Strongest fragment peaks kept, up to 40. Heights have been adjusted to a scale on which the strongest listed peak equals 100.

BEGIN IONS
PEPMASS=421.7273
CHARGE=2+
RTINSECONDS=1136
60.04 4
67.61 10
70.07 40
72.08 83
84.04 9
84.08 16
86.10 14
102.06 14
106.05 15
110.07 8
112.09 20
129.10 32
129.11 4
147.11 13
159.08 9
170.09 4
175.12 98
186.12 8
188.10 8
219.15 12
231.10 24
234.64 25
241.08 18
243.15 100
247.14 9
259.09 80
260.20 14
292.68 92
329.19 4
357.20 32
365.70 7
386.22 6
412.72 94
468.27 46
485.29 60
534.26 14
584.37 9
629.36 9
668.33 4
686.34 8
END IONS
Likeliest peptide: EEVPGRR (confidence 0.90)
Mods: none; Formula: C34H59N13O12; Cleavages seen: 4 of 6; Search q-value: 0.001; Order not shown by the fragments: P4-R6
Assigned peaks:
immonium P 70.07
immonium V 72.08
immonium E-H2O 84.04
a1 102.06
immonium R-NH3 112.09
immonium R 129.11
y1 175.12
a2 231.10
y4-NH3^2 234.64
b2-H2O 241.08
y4^2 243.15
b2 259.09
y5^2 292.68
y6^2 357.20
precursor-H2O^2 412.72
y4-NH3 468.27
y4 485.29
y5 584.37
b6 668.33

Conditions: The sample derives from Homo sapiens. The digesting enzyme was trypsin. Tandem mass spectra were obtained on Q Exactive Plus by means of HCD fragmentation.